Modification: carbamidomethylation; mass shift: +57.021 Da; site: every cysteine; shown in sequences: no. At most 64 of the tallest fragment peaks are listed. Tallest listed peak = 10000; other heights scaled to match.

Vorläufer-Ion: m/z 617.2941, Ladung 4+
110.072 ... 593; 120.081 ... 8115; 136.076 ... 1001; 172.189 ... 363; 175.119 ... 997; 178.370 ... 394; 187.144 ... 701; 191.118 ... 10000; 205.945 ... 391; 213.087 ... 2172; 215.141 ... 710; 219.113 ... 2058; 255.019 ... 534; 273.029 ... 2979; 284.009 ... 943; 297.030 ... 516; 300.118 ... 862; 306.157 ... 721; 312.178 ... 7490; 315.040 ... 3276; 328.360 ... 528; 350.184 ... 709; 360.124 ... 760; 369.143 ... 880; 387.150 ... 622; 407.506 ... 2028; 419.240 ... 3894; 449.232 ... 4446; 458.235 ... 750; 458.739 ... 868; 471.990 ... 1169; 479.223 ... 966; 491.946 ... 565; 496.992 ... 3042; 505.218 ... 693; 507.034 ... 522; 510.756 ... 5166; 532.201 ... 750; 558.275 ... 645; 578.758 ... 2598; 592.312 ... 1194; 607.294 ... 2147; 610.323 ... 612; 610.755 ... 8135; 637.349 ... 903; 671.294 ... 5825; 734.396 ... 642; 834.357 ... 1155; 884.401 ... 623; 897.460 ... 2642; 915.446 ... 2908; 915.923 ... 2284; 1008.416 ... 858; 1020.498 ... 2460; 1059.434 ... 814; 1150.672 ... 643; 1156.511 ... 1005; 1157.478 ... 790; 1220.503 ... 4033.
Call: AFPAHLPPSQSIPDSSYPM[Oxidation]DHR - 90%
PTMs: oxidation on M19
Formula: C109H160N30O34S
Theoretical neutral mass: 2465.1434 Da
Precursor mass error: +1.6 ppm
Bond coverage: 9 of 21
Protein's organism: Homo sapiens
Ion assignments:
110.072 ... 593 imm(H); 120.081 ... 8115 imm(F); 136.076 ... 1001 imm(Y); 172.189 ... 363 unassigned; 175.119 ... 997 y1; 178.370 ... 394 unassigned; 187.144 ... 701 unassigned; 191.118 ... 10000 a2; 205.945 ... 391 unassigned; 213.087 ... 2172 int(PD); 215.141 ... 710 unassigned; 219.113 ... 2058 b2; 255.019 ... 534 unassigned; 273.029 ... 2979 unassigned; 284.009 ... 943 unassigned; 297.030 ... 516 unassigned; 300.118 ... 862 int(PDS); 306.157 ... 721 int(PAH); 312.178 ... 7490 y2; 315.040 ... 3276 unassigned; 328.360 ... 528 unassigned; 350.184 ... 709 unassigned; 360.124 ... 760 int(PM[Oxidation]D); 369.143 ... 880 unassigned; 387.150 ... 622 int(PDSS); 407.506 ... 2028 y10³⁺; 419.240 ... 3894 int(PAHL); 449.232 ... 4446 unassigned; 458.235 ... 750 unassigned; 458.739 ... 868 unassigned; 471.990 ... 1169 unassigned; 479.223 ... 966 unassigned; 491.946 ... 565 unassigned; 496.992 ... 3042 unassigned; 505.218 ... 693 unassigned; 507.034 ... 522 unassigned; 510.756 ... 5166 unassigned; 532.201 ... 750 unassigned; 558.275 ... 645 unassigned; 578.758 ... 2598 y10-CH4SO²⁺; 592.312 ... 1194 unassigned; 607.294 ... 2147 y5-CH4SO; 610.323 ... 612 int(PPSQSI); 610.755 ... 8135 y10²⁺; 637.349 ... 903 b6; 671.294 ... 5825 y5; 734.396 ... 642 b7; 834.357 ... 1155 y6; 884.401 ... 623 unassigned; 897.460 ... 2642 unassigned; 915.446 ... 2908 unassigned; 915.923 ... 2284 unassigned; 1008.416 ... 858 y8; 1020.498 ... 2460 unassigned; 1059.434 ... 814 unassigned; 1150.672 ... 643 unassigned; 1156.511 ... 1005 unassigned; 1157.478 ... 790 unassigned; 1220.503 ... 4033 y10.

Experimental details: This one is from Homo sapiens. The sample was digested using trypsin. Fragmentation mode: HCD.